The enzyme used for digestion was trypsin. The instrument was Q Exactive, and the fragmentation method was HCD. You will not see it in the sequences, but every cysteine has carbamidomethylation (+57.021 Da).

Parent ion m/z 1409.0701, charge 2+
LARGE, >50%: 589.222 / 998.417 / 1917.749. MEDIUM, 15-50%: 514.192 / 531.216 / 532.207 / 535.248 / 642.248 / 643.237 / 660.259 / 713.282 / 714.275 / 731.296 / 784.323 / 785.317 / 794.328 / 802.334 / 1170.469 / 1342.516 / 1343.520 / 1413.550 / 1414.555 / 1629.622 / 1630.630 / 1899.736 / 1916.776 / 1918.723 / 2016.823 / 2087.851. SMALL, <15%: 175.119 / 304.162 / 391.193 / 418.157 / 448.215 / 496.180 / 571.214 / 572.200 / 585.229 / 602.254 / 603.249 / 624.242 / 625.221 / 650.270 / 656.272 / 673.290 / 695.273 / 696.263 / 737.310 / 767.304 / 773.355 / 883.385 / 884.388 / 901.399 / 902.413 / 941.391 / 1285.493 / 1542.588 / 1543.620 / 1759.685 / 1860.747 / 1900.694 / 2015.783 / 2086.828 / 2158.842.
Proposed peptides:
1) [Acetyl]-SSSGGNGAAAVGTESEAGDGDGFGSDSGSER, confident, 99%
Chemical formula: C108H165N35O54; Theoretical neutral mass: 2816.1241 Da; Mass error: +0.5 ppm; Share of listed intensity explained: 66%; Cleavages seen: 23 of 30; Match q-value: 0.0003; Protein: Migration and invasion enhancer 1 (RCJMB04_26b22, Q5ZIH7); Measured neutral mass: 2816.126 Da
Peak annotations:
175.119: y1
304.162: y2
391.193: y3
448.215: y4
535.248: y5
650.270: y6
737.310: y7
794.328: y8
941.391: y9
998.417: y10
1170.469: y12
1285.493: y13
1342.516: y14
1413.550: y15
1542.588: y16
1629.622: y17
2015.783: y21
2086.828: y22
418.157: b5
532.207: b6
589.222: b7
660.259: b8
731.296: b9
802.334: b10
901.399: b11
514.192: b6-18
571.214: b7-18
572.200: b7-17
642.248: b8-18
643.237: b8-17
713.282: b9-18
714.275: b9-17
784.323: b10-18
883.385: b11-18
1630.630: b19-17
884.388: b11-18 M+1
1343.520: y14 M+1
1414.555: y15 M+1